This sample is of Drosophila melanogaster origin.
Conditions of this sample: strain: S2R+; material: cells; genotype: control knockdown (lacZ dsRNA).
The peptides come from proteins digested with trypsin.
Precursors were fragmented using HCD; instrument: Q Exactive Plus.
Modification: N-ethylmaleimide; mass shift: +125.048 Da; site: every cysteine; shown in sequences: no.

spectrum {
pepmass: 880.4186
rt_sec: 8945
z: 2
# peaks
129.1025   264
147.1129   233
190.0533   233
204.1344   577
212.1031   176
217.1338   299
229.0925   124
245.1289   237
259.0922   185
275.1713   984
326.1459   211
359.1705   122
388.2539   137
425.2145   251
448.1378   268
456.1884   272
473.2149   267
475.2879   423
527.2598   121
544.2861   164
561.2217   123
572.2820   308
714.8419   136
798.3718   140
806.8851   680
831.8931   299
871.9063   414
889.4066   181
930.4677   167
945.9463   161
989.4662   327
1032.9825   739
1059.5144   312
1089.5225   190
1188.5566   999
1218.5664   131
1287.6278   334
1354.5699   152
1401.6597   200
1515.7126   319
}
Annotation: y1 (147.1129) | y2 (204.1344) | y3 (275.1713) | y4 (388.2539) | y5 (475.2879) | y8 (930.4677) | y9 (1059.5144) | y10 (1188.5566) | y11 (1287.6278) | y12 (1401.6597) | y13 (1515.7126) | y14²⁺ (806.8851) | b2 (245.1289) | b3 (359.1705) | b4 (473.2149) | b5 (572.2820) | y1-H2O (129.1025) | y14-NH3²⁺ (798.3718) | b4-NH3 (456.1884) | b11-H2O (1354.5699) | a2 (217.1338) | a5 (544.2861) | precursor-NH3²⁺ (871.9063) | internal PN (212.1031) | internal NN (229.0925) | internal EE (259.0922) | internal PNN (326.1459) | internal PNNV (425.2145)
Top candidate: FPNNVEENCISIAGK [0.99]
Modified residues: only the fixed ones
Elemental formula: C76H118N20O26S
Calculated mass: 1758.8247 Da
Precursor mass error: -1.2 ppm
Matched intensity: 75%
Bond coverage: 12 of 14
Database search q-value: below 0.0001
Precursor neutral mass: 1758.823 Da
Residues the ladder does not order: N8-I10